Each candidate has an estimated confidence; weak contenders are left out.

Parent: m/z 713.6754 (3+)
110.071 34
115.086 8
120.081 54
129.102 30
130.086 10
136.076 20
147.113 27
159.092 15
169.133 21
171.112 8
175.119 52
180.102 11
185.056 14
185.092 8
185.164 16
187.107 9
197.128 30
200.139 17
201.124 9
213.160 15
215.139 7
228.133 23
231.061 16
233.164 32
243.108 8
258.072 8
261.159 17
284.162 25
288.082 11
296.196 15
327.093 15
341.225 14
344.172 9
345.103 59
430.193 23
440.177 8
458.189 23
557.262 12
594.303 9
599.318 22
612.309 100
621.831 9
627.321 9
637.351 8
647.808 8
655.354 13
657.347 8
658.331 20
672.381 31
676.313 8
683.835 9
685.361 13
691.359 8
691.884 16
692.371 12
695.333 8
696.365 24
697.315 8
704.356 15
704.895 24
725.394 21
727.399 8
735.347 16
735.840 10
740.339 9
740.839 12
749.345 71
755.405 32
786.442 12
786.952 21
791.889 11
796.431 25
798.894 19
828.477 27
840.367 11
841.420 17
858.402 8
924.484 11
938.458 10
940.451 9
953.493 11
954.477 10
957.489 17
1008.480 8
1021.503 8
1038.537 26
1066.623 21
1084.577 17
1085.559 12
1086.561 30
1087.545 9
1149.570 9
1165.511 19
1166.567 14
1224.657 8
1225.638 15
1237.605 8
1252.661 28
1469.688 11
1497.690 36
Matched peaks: 147.113 = y1, 612.309 = y6, 725.394 = y7, 796.431 = y8, 924.484 = y9, 1038.537 = y10, 1237.605 = y12, 683.835 = y13^2+, 1469.688 = y14, 735.347 = y14^2+, 791.889 = y15^2+, 841.420 = y16^2+, 231.061 = b2, 288.082 = b3, 345.103 = b4, 458.189 = b5, 557.262 = b6, 129.102 = y1-H2O, 130.086 = y1-NH3, 594.303 = y6-H2O, 1021.503 = y10-NH3, 1149.570 = y11-NH3, 327.093 = b4-H2O, 440.177 = b5-H2O, 430.193 = a5, 228.133 = GGI internal, 110.071 = H immonium
Peptide call: DDGGIVICEAQNQALPSGHSK (confident)
Modifications: none
Formula: C88H143N27O33S
Precursor mass error: -0.9 ppm
Intensity explained: 32%
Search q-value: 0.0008
Organism: Mus musculus
Observed mass: 2138.004 Da
Residues whose order the peaks leave open: A10-Q11, P16-S20

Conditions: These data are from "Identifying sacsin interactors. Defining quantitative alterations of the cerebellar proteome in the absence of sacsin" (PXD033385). Organisms in this study: Homo sapiens and Mus musculus. Recorded for this sample: strain: C57BL/6; material: cerebellum; genotype: wild type; extract: whole tissue lysate (8 M urea); method: Orbitrap Exploris 480. Protein digestion was performed with trypsin. Method used for fragmentation: HCD.